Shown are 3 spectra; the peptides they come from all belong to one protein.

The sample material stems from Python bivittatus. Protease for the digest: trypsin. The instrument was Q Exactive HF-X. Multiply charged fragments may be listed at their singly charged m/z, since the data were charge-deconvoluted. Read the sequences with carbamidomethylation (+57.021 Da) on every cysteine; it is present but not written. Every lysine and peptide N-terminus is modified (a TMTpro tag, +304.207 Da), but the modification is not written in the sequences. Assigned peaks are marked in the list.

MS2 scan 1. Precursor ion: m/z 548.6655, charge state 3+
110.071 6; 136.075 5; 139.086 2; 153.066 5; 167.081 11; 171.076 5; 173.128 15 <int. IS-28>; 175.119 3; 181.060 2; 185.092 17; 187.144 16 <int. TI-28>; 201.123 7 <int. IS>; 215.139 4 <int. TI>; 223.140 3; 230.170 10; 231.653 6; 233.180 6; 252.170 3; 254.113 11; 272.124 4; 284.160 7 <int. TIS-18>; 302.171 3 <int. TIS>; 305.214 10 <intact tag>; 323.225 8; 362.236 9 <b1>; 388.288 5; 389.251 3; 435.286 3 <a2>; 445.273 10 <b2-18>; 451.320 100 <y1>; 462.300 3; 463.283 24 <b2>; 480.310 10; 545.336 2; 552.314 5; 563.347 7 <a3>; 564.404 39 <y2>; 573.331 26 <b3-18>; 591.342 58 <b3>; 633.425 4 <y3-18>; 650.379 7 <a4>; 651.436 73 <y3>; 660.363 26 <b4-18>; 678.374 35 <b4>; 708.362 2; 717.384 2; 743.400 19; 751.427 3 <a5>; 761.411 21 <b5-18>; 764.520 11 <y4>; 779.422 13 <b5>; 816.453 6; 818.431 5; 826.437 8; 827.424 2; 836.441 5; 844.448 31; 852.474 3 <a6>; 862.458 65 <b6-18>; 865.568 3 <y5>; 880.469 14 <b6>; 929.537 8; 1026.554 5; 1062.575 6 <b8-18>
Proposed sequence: GTQSTTISLK
Conf.: 99%
Alternative assignments: n/a

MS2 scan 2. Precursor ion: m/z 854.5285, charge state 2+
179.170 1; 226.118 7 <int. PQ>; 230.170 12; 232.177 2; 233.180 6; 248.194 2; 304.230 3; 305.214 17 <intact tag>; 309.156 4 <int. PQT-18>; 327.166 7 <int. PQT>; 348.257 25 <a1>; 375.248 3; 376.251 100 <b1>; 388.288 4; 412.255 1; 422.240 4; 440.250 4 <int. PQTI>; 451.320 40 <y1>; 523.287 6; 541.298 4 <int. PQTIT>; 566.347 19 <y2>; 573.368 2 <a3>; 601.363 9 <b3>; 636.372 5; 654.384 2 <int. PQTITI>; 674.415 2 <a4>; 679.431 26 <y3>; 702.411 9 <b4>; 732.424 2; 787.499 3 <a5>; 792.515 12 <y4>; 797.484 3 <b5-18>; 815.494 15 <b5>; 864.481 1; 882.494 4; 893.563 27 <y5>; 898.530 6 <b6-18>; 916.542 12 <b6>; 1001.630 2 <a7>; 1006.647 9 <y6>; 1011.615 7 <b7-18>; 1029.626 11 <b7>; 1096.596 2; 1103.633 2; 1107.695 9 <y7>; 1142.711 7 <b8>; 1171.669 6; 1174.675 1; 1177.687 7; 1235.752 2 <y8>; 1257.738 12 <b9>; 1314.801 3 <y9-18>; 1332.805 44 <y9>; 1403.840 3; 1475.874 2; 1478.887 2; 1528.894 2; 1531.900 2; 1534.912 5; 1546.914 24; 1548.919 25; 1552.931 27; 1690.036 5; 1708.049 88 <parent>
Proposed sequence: APQTITILDK
Conf.: 99%
Alternative assignments: n/a

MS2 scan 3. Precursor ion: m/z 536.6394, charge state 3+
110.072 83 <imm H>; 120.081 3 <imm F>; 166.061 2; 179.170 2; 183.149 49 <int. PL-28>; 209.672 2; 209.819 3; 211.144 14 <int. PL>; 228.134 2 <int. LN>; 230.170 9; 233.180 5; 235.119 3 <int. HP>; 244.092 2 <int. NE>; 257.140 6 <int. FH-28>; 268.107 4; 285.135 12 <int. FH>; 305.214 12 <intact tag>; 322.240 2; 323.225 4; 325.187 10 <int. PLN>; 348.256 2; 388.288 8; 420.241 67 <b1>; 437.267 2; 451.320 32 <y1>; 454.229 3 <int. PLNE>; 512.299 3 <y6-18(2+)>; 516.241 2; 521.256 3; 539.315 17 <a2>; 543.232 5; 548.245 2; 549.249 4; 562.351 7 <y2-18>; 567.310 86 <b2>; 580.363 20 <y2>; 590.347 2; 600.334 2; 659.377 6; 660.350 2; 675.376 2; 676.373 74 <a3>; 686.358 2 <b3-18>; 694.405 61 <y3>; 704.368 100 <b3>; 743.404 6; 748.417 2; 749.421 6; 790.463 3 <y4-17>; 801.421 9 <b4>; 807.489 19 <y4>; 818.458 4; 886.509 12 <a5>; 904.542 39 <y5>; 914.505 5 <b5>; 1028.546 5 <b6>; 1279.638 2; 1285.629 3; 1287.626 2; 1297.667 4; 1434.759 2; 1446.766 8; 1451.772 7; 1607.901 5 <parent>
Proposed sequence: DFHPLNEK
Conf.: 99%
Alternative assignments: n/a

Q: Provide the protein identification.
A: Alpha-2-macroglobulin (LOC103057914, A0A9F5J5F3).

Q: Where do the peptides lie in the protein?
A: DFHPLNEK (145-152), APQTITILDK (226-235), GTQSTTISLK (918-927).

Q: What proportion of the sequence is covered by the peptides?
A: 28 of 1463 residues (2%).